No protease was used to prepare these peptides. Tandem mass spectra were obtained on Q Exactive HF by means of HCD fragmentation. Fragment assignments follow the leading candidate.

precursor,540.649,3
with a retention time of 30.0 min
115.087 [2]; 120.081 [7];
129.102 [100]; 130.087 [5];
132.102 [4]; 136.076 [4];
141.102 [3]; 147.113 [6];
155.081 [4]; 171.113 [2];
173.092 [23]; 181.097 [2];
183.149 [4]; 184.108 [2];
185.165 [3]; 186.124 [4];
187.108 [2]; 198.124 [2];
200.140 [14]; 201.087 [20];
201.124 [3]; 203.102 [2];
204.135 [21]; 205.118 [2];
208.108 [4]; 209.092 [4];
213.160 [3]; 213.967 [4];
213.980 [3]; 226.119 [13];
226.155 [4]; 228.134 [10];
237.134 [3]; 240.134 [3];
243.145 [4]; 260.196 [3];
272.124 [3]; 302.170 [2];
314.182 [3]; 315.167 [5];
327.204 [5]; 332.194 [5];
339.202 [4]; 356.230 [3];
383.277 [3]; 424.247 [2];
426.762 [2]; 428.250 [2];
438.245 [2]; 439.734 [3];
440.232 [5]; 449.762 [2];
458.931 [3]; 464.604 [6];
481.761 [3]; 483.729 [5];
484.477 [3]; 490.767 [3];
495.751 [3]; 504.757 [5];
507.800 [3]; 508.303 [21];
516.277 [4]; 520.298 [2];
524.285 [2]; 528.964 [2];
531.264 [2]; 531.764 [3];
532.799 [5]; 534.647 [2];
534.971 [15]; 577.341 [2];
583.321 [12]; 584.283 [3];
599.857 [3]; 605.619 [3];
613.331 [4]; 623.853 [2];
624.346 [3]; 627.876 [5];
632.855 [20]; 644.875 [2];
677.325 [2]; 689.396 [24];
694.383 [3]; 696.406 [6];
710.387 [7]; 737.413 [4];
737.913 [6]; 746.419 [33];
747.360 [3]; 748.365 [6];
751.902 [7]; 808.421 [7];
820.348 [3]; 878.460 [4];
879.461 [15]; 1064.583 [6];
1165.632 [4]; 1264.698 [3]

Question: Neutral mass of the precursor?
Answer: 1618.925 Da, obtained as 3 × (m/z − 1.00728).

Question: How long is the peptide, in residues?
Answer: It has 15 residues.

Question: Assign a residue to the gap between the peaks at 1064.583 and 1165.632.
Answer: Gap of 101.049 observed, consistent with residue mass 101.048 for threonine (T).

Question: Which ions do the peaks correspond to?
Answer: 129.10 y(1)-H2O, 130.09 y(1)-NH3, 147.11 y(1), 186.12 y(2)-H2O, 187.11 y(2)-NH3, 204.14 y(2), 226.12 b(2)-NH3, 243.15 b(2), 314.18 y(3)-H2O, 315.17 y(3)-NH3, 327.20 b(6) 2+, 332.19 y(3), 339.20 b(3)-NH3, 356.23 b(3), 428.25 NIVT internal, 516.28 y(5), 524.29 y(10)-NH3 2+, 532.80 y(10) 2+, 534.65 p-H2O 3+, 534.97 p-NH3 3+, 583.32 y(11) 2+, 613.33 y(6), 623.85 y(12)-H2O 2+, 624.35 y(12)-NH3 2+, 632.86 y(12) 2+, 644.88 b(12) 2+, 689.40 y(13) 2+, 710.39 y(7), 737.41 b(14) 2+, 737.91 b(14) 2+ M+1, 746.42 y(14) 2+, 1064.58 y(10), 1165.63 y(11), 1264.70 y(12)

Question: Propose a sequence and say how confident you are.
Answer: KNIVTPRTPPPSQGK - 99%

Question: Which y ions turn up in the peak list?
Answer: y1, y2, y3, y5, y6, y7, y10, y11, y12, y13 and y14.